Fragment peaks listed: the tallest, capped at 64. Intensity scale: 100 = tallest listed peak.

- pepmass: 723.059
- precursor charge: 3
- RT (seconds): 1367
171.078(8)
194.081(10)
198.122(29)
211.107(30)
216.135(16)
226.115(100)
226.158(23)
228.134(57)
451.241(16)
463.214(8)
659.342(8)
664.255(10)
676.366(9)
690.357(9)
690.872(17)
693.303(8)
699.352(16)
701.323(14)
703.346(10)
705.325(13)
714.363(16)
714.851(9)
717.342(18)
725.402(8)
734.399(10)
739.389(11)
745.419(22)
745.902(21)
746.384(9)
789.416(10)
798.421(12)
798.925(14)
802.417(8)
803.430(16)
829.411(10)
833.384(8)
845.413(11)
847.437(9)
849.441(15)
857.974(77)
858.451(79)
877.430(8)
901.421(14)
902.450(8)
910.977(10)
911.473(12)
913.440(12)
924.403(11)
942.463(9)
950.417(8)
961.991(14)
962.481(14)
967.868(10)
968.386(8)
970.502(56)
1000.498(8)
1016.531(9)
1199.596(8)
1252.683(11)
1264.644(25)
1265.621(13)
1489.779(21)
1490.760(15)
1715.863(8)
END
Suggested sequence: VQPQPQPKPQVQLHVQSQT
Match confidence: 90%
Other contenders: none found
Mods: none | Monoisotopic mass: 2166.1546 Da | Matched intensity: 24% | Backbone bonds with an ion: 6 of 18 | Species: Homo sapiens | Neutral mass: 2166.155 Da
Interpreted peaks: y4 (463.21), y6 +HV (699.35), y11 (1264.64), y13++ +PK (745.42), y15++ +PQ (857.97), b2 +VQ (228.13), y15-NH3++ (849.44), y17-NH3++ (961.99), b2-NH3 (211.11)

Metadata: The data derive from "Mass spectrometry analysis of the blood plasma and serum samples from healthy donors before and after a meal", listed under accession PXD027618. Organism of origin: Homo sapiens. Sample details: material: blood serum; clinical group: healthy; extract: endogenous peptides (below 10 kDa ultrafiltrate, C18 desalted). Proteolytic digestion was not part of the sample preparation. Data were collected on Q Exactive HF.